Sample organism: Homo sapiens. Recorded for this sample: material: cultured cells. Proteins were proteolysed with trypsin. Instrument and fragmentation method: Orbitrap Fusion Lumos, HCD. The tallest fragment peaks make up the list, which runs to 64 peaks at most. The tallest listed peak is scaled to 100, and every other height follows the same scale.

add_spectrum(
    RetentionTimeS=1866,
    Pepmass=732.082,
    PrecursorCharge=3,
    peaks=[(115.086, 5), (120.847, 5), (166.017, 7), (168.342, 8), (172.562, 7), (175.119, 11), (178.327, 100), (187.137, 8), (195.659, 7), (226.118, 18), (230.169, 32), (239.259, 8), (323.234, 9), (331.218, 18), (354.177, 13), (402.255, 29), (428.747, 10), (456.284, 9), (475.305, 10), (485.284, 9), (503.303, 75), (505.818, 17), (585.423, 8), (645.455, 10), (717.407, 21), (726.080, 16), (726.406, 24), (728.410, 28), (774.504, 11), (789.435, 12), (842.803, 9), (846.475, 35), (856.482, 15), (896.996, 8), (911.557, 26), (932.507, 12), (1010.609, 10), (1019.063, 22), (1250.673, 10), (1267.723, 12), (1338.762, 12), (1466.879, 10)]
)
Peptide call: [TMT6plex]-TATPQQAQEVHEK[TMT6plex]LR
P(correct): 0.99
Could also be: none found
Modified residues: a TMT 6/10/11-plex tag on the N-terminus and a TMT 6/10/11-plex tag on K13
Chemical formula: C89[13C]8H162N26[15N]2O29
Monoisotopic mass: 2193.2272 Da
Share of listed intensity explained: 65%
Bond coverage: 11 of 14
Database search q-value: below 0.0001
From protein: Triosephosphate isomerase (TPI1, P60174)
Location: 176-190
Measured neutral mass: 2193.224 Da
Residues the ladder does not order: P4-Q5, Q8-E9, K13-L14
Fragment annotation: y1 (175.119); y3 (645.455); y3²⁺ (323.234); y4 (774.504); y5 (911.557); y5²⁺ (456.284); y6²⁺ (505.818); y8 (1267.723); y9 (1338.762); y12²⁺ (846.475); y13²⁺ (896.996); y14²⁺ (932.507); b1 (331.218); b2 (402.255); b3 (503.303); b5 (728.410); b6 (856.482); y11-NH3²⁺ (789.435); b3-H2O (485.284); a3 (475.305); precursor-H2O³⁺ (726.080); precursor-NH3³⁺ (726.406); internal PQ (226.118); internal PQQ (354.177); whole tag (230.169)